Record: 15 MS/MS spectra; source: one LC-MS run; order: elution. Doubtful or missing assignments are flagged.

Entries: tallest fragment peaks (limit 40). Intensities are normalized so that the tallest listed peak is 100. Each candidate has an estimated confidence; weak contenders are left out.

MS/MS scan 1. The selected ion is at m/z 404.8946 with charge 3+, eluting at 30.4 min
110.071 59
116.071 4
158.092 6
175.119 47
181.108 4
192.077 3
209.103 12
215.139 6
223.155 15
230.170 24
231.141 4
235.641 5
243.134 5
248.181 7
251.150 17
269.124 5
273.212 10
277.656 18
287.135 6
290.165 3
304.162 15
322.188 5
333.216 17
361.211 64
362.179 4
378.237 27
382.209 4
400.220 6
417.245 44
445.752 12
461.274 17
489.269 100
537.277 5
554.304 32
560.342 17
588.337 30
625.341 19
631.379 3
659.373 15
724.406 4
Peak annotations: [(175.12, "y(1)+"), (304.16, "y(2)+"), (417.25, "y(3)+"), (554.30, "y(4)+"), (277.66, "y(4)++"), (625.34, "y(5)+"), (724.41, "y(6)+"), (361.21, "b(1)+"), (489.27, "b(2)+"), (588.34, "b(3)+"), (659.37, "b(4)+"), (158.09, "y(1)-NH3+"), (287.14, "y(2)-NH3+"), (400.22, "y(3)-NH3+"), (537.28, "y(4)-NH3+"), (333.22, "a(1)+"), (461.27, "a(2)+"), (560.34, "a(3)+"), (631.38, "a(4)+"), (181.11, "internal AH-CO"), (209.10, "internal AH"), (215.14, "internal LE-CO"), (223.16, "internal HL-CO"), (243.13, "internal LE"), (251.15, "internal HL"), (322.19, "internal AHL"), (110.07, "imm. H"), (230.17, "intact tag")]
ID: (tmt)-MQVAHLER, 99%

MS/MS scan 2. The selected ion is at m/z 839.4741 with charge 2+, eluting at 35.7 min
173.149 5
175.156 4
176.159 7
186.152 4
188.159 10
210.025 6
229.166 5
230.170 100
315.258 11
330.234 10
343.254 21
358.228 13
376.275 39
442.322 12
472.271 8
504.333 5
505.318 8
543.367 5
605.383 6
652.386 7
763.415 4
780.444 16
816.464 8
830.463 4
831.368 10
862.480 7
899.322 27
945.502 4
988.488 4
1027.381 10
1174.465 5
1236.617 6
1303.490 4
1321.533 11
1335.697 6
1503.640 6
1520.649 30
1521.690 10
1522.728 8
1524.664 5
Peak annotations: [(376.28, "y(1)+"), (504.33, "y(2)+"), (605.38, "y(3)+"), (862.48, "y(5)+"), (1236.62, "y(9)+"), (1335.70, "y(10)+"), (343.25, "b(1)+"), (442.32, "b(2)+"), (543.37, "b(3)+"), (816.46, "b(6)+"), (945.50, "b(7)+"), (315.26, "a(1)+"), (830.46, "parent-H2O++"), (230.17, "intact tag")]
ID: (tmt)-IVTGTDEQTQK(tmt), 99%

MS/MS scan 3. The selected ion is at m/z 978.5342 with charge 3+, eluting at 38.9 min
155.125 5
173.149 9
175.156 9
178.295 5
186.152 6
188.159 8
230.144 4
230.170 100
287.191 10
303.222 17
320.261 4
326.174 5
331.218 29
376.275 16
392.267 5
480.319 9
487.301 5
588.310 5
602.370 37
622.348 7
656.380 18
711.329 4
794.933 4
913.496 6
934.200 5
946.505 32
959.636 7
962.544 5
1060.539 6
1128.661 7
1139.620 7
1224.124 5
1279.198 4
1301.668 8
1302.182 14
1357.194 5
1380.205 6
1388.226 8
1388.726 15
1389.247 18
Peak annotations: [(376.28, "y(1)+"), (602.37, "y(3)+"), (959.64, "y(4)+"), (480.32, "y(4)++"), (794.93, "y(9)++"), (331.22, "b(1)+"), (656.38, "b(4)+"), (1128.66, "b(6)+"), (622.35, "b(7)++"), (487.30, "y(2)-H2O+"), (303.22, "a(1)+"), (230.17, "intact tag")]
ID: (tmt)-TPLDK(tmt)DDTENQEEK(tmt)PEK(tmt) picked at isotope +1, 90%

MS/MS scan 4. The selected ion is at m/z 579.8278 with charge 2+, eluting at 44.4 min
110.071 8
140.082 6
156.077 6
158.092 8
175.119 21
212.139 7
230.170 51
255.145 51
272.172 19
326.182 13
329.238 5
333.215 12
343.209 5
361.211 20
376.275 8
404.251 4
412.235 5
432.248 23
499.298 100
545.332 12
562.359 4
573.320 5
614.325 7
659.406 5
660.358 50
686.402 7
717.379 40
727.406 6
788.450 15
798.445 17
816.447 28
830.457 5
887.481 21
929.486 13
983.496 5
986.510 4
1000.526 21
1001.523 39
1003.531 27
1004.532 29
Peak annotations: [(175.12, "y(1)+"), (272.17, "y(2)+"), (343.21, "y(3)+"), (499.30, "y(5)+"), (614.33, "y(6)+"), (727.41, "y(7)+"), (798.45, "y(8)+"), (361.21, "b(1)+"), (432.25, "b(2)+"), (545.33, "b(3)+"), (660.36, "b(4)+"), (717.38, "b(5)+"), (816.45, "b(6)+"), (887.48, "b(7)+"), (158.09, "y(1)-NH3+"), (255.15, "y(2)-NH3+"), (326.18, "y(3)-NH3+"), (333.22, "a(1)+"), (404.25, "a(2)+"), (788.45, "a(6)+"), (230.17, "intact tag")]
ID: (tmt)-MAIDGVAPR, 99%

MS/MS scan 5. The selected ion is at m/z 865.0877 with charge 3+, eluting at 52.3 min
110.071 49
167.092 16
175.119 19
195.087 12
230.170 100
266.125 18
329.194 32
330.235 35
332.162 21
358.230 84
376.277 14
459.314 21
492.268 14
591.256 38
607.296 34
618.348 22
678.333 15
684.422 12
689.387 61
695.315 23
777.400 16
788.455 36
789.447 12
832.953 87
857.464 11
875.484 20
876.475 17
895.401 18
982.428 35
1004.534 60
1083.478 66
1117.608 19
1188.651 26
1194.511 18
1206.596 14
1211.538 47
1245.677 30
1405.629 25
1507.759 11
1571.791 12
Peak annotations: [(175.12, "y(1)+"), (695.32, "y(6)+"), (895.40, "y(8)+"), (982.43, "y(9)+"), (1083.48, "y(10)+"), (1211.54, "y(11)+"), (1405.63, "y(13)+"), (358.23, "b(1)+"), (618.35, "b(3)+"), (689.39, "b(4)+"), (788.46, "b(5)+"), (875.48, "b(6)+"), (1004.53, "b(7)+"), (1117.61, "b(8)+"), (1188.65, "b(9)+"), (1245.68, "b(10)+"), (591.26, "y(5)-NH3+"), (1194.51, "y(11)-NH3+"), (330.24, "a(1)+"), (167.09, "internal GH-CO"), (195.09, "internal GH"), (266.13, "internal HQ"), (332.16, "internal PYA"), (110.07, "imm. H"), (230.17, "intact tag")]
ID: (tmt)-QPYAVSELAGHQTSAESW(diox)GTGR, 85%

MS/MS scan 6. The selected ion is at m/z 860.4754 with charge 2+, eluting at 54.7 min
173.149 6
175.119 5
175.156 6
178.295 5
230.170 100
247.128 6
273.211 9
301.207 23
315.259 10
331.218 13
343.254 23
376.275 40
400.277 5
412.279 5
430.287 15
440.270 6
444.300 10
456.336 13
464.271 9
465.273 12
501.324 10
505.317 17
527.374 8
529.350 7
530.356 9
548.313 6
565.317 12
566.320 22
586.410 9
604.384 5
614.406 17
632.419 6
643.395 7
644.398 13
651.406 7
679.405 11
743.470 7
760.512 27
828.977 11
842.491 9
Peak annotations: [(175.12, "y(1)+"), (444.30, "y(3)+"), (501.32, "y(4)+"), (614.41, "y(5)+"), (565.32, "y(9)++"), (331.22, "b(1)+"), (230.17, "intact tag")]
ID: (tmt)-TMEWVQ(deam)TIGLRR, 35%

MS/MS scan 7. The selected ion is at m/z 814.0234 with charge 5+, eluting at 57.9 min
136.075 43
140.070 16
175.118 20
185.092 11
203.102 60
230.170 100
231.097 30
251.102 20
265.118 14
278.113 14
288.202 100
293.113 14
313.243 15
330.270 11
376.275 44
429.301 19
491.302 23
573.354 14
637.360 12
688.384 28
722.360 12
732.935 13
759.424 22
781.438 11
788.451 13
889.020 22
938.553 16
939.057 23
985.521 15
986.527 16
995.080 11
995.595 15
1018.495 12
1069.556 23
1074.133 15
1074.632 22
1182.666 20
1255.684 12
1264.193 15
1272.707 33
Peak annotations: [(175.12, "y(1)+"), (288.20, "y(2)+"), (1272.71, "y(9)+"), (889.02, "y(11)++"), (938.55, "y(12)++"), (1074.13, "y(15)++"), (788.45, "y(17)+++"), (231.10, "b(2)+"), (1255.68, "y(9)-NH3+"), (203.10, "a(2)+"), (251.10, "internal YS"), (265.12, "internal YE-CO"), (293.11, "internal YE"), (429.30, "internal AK(tmt)"), (573.35, "internal GSAK(tmt)"), (136.08, "imm. Y"), (230.17, "intact tag"), (939.06, "y(12)++ iso1"), (1074.63, "y(15)++ iso1")]
ID: TEDGSAK(tmt)AGSDYEYSEGTLVFK(tmt)PGETQK(tmt)DLR, 90%

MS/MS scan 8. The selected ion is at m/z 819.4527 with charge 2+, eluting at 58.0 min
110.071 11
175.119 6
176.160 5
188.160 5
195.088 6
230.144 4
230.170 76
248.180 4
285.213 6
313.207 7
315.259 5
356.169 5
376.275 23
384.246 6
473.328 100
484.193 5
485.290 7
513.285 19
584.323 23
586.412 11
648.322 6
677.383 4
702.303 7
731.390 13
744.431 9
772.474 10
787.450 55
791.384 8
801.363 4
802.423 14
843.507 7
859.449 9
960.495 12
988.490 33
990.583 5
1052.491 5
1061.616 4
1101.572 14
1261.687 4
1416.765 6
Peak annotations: [(376.28, "y(1)+"), (473.33, "y(2)+"), (586.41, "y(3)+"), (772.47, "y(5)+"), (843.51, "y(6)+"), (990.58, "y(7)+"), (1061.62, "y(8)+"), (1261.69, "y(10)+"), (648.32, "b(4)+"), (1052.49, "b(8)+"), (384.25, "b(2)-CH4SO+"), (513.29, "b(3)-CH4SO+"), (584.32, "b(4)-CH4SO+"), (731.39, "b(5)-CH4SO+"), (802.42, "b(6)-CH4SO+"), (859.45, "b(7)-CH4SO+"), (988.49, "b(8)-CH4SO+"), (1101.57, "b(9)-CH4SO+"), (787.45, "parent-CH4SO++"), (230.17, "intact tag")]
ID: (tmt)-M(ox)AEAFAGEIPK(tmt), 99%

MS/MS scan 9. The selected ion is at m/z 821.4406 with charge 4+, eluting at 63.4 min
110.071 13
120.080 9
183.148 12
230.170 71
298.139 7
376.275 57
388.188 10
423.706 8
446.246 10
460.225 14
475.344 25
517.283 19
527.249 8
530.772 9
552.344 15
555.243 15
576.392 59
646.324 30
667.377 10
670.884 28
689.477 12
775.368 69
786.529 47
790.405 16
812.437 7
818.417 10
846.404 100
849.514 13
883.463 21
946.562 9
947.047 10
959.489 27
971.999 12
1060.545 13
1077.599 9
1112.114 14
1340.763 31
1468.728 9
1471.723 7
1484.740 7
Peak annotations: [(376.28, "y(1)+"), (475.34, "y(2)+"), (576.39, "y(3)+"), (689.48, "y(4)+"), (786.53, "y(5)+"), (1340.76, "y(11)+"), (670.88, "y(11)++"), (849.51, "y(12)++"), (946.56, "y(14)++"), (1112.11, "y(17)++"), (446.25, "b(2)+"), (517.28, "b(3)+"), (646.32, "b(4)+"), (775.37, "b(5)+"), (846.40, "b(6)+"), (959.49, "b(7)+"), (1060.55, "b(8)+"), (972.00, "b(14)++"), (552.34, "internal GHK(tmt)"), (555.24, "internal PPGSSE"), (110.07, "imm. H"), (120.08, "imm. F"), (230.17, "intact tag")]
ID: (tmt)-SEAEEAITSFN(-nh3)GHK(tmt)PPGSSEPITVK(tmt), 70%

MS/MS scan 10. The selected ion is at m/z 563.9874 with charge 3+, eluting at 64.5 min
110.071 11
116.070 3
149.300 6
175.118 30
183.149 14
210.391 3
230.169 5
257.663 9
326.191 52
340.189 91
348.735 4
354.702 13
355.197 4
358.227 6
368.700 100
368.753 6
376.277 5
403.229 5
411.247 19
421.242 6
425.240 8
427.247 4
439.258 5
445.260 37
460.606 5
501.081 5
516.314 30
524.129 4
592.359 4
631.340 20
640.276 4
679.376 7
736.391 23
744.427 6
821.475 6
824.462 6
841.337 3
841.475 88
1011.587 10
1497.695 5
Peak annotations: [(175.12, "y(1)+"), (403.23, "y(3)+"), (516.31, "y(4)+"), (631.34, "y(5)+"), (744.43, "y(6)+"), (841.48, "y(7)+"), (421.24, "y(7)++"), (1011.59, "y(9)+"), (358.23, "b(1)+"), (445.26, "b(2)+"), (679.38, "b(4)+"), (340.19, "b(4)++"), (736.39, "b(5)+"), (368.70, "b(5)++"), (425.24, "b(6)++"), (427.25, "b(2)-H2O+"), (439.26, "internal IPID"), (110.07, "imm. H"), (230.17, "intact tag")]
ID: (tmt)-QSPHGIPIDLLDR, 99%

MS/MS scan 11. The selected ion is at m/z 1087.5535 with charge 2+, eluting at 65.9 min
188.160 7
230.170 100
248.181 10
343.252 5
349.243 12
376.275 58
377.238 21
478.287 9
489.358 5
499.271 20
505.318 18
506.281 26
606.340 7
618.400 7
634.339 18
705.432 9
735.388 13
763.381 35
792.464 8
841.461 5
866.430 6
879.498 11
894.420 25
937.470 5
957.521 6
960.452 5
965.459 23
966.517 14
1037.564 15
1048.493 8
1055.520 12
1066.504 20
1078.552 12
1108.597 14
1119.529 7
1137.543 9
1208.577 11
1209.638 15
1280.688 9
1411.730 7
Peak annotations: [(376.28, "y(1)+"), (505.32, "y(2)+"), (618.40, "y(3)+"), (705.43, "y(4)+"), (792.46, "y(5)+"), (879.50, "y(6)+"), (1037.56, "y(8)+"), (1108.60, "y(9)+"), (1209.64, "y(10)+"), (1280.69, "y(11)+"), (1411.73, "y(12)+"), (377.24, "b(1)+"), (506.28, "b(2)+"), (634.34, "b(3)+"), (763.38, "b(4)+"), (894.42, "b(5)+"), (965.46, "b(6)+"), (1066.50, "b(7)+"), (1137.54, "b(8)+"), (1208.58, "b(9)+"), (1048.49, "b(7)-H2O+"), (1119.53, "b(8)-H2O+"), (349.24, "a(1)+"), (478.29, "a(2)+"), (606.34, "a(3)+"), (735.39, "a(4)+"), (866.43, "a(5)+"), (1078.55, "parent-H2O++"), (230.17, "intact tag")]
ID: (tmt)-FEQEMATAASSSSLEK(tmt), 99%

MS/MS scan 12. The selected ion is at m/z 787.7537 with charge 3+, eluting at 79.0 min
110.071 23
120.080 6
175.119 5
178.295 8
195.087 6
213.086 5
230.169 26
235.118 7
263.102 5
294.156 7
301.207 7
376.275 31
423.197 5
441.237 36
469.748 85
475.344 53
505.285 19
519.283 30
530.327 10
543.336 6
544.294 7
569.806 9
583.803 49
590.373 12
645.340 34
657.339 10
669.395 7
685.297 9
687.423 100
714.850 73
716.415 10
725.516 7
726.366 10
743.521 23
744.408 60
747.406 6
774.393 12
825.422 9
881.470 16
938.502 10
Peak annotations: [(376.28, "y(1)+"), (475.34, "y(2)+"), (590.37, "y(3)+"), (687.42, "y(4)+"), (301.21, "b(1)+"), (544.29, "b(3)+"), (645.34, "b(4)+"), (744.41, "b(5)+"), (881.47, "b(6)+"), (441.24, "b(6)++"), (469.75, "b(7)++"), (519.28, "b(8)++"), (583.80, "b(9)++"), (657.34, "b(10)++"), (714.85, "b(11)++"), (716.42, "a(5)+"), (195.09, "internal HG"), (213.09, "internal PD"), (263.10, "internal FD"), (294.16, "internal VHG"), (423.20, "internal HGVE"), (110.07, "imm. H"), (120.08, "imm. F"), (230.17, "intact tag")]
ID: (tmt)-ANETVHGVEFDFVPDVK(tmt), 99%

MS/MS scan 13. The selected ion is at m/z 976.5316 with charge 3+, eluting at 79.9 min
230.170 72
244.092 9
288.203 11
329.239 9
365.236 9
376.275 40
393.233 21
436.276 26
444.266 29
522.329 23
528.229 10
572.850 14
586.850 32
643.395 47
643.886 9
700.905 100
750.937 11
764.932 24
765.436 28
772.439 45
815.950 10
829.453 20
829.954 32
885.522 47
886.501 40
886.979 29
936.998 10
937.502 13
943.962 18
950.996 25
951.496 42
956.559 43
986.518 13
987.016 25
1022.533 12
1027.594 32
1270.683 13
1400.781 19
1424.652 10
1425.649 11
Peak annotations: [(376.28, "y(1)+"), (643.40, "y(4)+"), (772.44, "y(5)+"), (885.52, "y(6)+"), (956.56, "y(7)+"), (1027.59, "y(8)+"), (1270.68, "y(10)+"), (329.24, "b(1)+"), (444.27, "b(2)+"), (522.33, "b(5)++"), (586.85, "b(6)++"), (700.91, "b(8)++"), (764.93, "b(9)++"), (829.45, "b(10)++"), (951.00, "b(12)++"), (986.52, "b(13)++"), (244.09, "internal DQ"), (230.17, "intact tag"), (765.44, "b(9)++ iso1"), (829.95, "b(10)++ iso1"), (951.50, "b(12)++ iso1"), (987.02, "b(13)++ iso1")]
ID: (tmt)-VDK(tmt)IEELDQENEAALEN(-nh3)GIK(tmt), 70%

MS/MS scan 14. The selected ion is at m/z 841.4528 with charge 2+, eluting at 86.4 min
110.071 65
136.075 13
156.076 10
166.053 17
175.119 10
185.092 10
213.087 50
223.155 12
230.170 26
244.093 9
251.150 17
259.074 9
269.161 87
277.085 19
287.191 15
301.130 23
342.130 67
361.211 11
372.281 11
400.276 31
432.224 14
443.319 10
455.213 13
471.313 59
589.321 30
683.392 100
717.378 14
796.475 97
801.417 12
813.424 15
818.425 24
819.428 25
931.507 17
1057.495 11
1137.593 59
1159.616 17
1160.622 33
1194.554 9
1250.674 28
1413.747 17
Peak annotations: [(269.16, "y(2)+"), (432.22, "y(3)+"), (287.19, "b(1)+"), (400.28, "b(2)+"), (471.31, "b(3)+"), (683.39, "b(5)+"), (796.48, "b(6)+"), (1137.59, "b(9)+"), (1250.67, "b(10)+"), (1413.75, "b(11)+"), (251.15, "y(2)-H2O+"), (372.28, "a(2)+"), (443.32, "a(3)+"), (185.09, "internal PD-CO"), (213.09, "internal PD"), (301.13, "internal YH"), (342.13, "internal PED"), (455.21, "internal DLPE"), (110.07, "imm. H"), (136.08, "imm. Y"), (230.17, "intact tag")]
ID: (tmt)-GLAPDLPEDLYHL, 99%

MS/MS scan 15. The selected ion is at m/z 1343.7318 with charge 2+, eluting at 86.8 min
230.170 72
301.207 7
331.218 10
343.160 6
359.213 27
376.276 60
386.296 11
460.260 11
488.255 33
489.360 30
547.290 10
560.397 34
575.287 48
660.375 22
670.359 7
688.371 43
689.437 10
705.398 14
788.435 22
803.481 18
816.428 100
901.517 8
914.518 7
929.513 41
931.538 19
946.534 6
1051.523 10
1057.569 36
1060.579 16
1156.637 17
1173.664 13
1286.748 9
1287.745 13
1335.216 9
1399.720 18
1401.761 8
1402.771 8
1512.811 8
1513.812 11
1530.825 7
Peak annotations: [(376.28, "y(1)+"), (489.36, "y(2)+"), (560.40, "y(3)+"), (689.44, "y(4)+"), (803.48, "y(5)+"), (931.54, "y(6)+"), (1060.58, "y(7)+"), (1173.66, "y(8)+"), (1286.75, "y(9)+"), (1401.76, "y(10)+"), (359.21, "b(1)+"), (488.26, "b(2)+"), (575.29, "b(3)+"), (688.37, "b(4)+"), (816.43, "b(5)+"), (929.51, "b(6)+"), (1057.57, "b(7)+"), (1156.64, "b(8)+"), (1399.72, "b(10)+"), (1512.81, "b(11)+"), (914.52, "y(6)-NH3+"), (670.36, "b(4)-H2O+"), (331.22, "a(1)+"), (460.26, "a(2)+"), (547.29, "a(3)+"), (660.38, "a(4)+"), (788.44, "a(5)+"), (901.52, "a(6)+"), (343.16, "internal VQD"), (230.17, "intact tag"), (1287.75, "y(9)+ iso1"), (1402.77, "y(10)+ iso1"), (1513.81, "b(11)+ iso1")]
ID: (tmt)-EESLQIQVQDILEQNEALK(tmt) picked at isotope +1, 55%; else (tmt)-EESLQIQVQ(deam)DILEQNEALK(tmt), 20%
The extra dalton could be deamidation or an isotope peak.

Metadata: The study's record names Homo sapiens and Mus musculus. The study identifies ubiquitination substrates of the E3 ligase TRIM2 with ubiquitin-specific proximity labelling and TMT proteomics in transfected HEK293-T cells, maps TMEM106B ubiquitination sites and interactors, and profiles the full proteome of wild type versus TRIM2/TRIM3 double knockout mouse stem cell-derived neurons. Experimental condition: method: TMT isobaric labelling, high pH reversed-phase fractionation, nanoLC-MS/MS DDA; fraction: fraction 10. Proteins were cut into peptides with trypsin. Fragmentation method: HCD.